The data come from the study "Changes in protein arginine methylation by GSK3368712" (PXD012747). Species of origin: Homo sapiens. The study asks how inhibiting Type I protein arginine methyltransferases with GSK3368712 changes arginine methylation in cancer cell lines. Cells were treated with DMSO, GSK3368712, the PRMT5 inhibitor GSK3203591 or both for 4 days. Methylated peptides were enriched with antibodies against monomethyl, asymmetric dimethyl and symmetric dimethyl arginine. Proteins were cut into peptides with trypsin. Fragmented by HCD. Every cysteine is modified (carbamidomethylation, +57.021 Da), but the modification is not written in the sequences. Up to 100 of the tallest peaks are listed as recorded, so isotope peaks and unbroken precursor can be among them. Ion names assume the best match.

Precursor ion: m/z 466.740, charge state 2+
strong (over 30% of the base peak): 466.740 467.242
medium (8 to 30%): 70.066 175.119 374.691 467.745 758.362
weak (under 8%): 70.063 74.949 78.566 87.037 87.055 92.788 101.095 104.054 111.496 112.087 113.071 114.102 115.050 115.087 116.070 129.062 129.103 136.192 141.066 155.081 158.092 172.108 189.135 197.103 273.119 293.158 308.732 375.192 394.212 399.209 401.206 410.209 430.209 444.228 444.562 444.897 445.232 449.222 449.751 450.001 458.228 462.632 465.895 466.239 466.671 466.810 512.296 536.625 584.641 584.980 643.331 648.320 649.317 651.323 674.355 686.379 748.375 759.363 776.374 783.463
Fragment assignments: 87.055 [a2]; 104.054 [imm M]; 112.087 [imm R-NH3]; 115.050 [b2]; 158.092 [y1-NH3]; 175.119 [y1]; 273.119 [y2-NH3]; 399.209 [b5]; 401.206 [y7-NH3^2]; 458.228 [precursor-NH3^2]; 466.740 [precursor^2]; 467.242 [precursor^2 isotope]; 467.745 [precursor^2 2nd isotope]; 512.296 [b6]; 643.331 [b7]; 648.320 [y6]; 758.362 [b8]; 759.363 [b8 isotope]
Hits:
1. GGR[+14.0157]GGLMDR (very high)
Molecular formula: C36H65N15O12S
Calculated mass: 931.4658 Da
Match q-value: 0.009
Measured neutral mass: 931.465 Da